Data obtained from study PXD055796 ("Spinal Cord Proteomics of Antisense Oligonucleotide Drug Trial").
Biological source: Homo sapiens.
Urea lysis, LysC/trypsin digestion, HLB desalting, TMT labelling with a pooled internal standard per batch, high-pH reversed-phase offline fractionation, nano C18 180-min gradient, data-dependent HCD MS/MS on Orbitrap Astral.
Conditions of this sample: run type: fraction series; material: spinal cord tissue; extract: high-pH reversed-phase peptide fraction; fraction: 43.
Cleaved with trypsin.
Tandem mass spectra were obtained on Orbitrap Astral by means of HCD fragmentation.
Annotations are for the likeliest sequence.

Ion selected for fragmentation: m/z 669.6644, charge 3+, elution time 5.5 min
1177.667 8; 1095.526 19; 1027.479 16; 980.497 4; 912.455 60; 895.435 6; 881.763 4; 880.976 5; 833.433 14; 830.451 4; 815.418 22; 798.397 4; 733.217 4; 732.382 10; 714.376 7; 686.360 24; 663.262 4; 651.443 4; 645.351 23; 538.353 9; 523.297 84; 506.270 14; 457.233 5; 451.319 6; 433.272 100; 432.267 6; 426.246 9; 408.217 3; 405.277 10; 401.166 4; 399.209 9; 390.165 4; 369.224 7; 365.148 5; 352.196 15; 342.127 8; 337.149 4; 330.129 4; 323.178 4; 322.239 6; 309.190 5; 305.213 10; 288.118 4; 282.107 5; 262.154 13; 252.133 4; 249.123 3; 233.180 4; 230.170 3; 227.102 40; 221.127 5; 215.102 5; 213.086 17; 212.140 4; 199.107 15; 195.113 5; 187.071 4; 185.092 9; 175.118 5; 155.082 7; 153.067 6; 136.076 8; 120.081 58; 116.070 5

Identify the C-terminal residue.
R = arginine.

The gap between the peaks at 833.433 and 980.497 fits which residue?
The step is 147.064; phenylalanine (F) has residue mass 147.068 and matches it.

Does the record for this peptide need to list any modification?
Yes, it has a TMTpro tag on the N-terminus.

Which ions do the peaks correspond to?
mz,ion
175.118,y1 +R
369.224,y3 +PP
426.246,y4 +G
523.297,y5 +P
262.154,y5 2+
686.360,y6 +Y
912.455,y8 +PE
1027.479,y9 +D
433.272,b1 +(+304.21)-Q
645.351,b3 +PD
732.382,b4 +S
833.433,b5 +T
980.497,b6 +F
1095.526,b7 +D
352.196,y3-NH3
506.270,y5-NH3
895.435,y8-NH3
714.376,b4-H2O
405.277,a1
155.082,internal-PG
185.092,internal-PD-CO
195.113,internal-PP
199.107,internal-PE-CO
213.086,internal-PD
221.127,internal-TF-CO
227.102,internal-PE
249.123,internal-TF
252.133,internal-PGP
342.127,internal-DPE
390.165,internal-PEY
401.166,internal-PDST
663.262,internal-PDSTFD
120.081,imm(F)
136.076,imm(Y)
305.213,tag ion

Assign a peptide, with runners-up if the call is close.
(+304.21)-QPDSTFDPEYPGPPR
Reliability: 0.99

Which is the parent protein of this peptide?
1-phosphatidylinositol 4,5-bisphosphate phosphodiesterase delta-3 (PLCD3, Q8N3E9), residues 645 to 659.

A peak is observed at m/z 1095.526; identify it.
The peak at m/z 1095.526 comes from b7, that is, the first 7 residues (QPDSTFD), charge 1+.

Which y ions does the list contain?
y1, y3, y4, y5, y6, y8 and y9.

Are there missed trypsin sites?
No missed sites.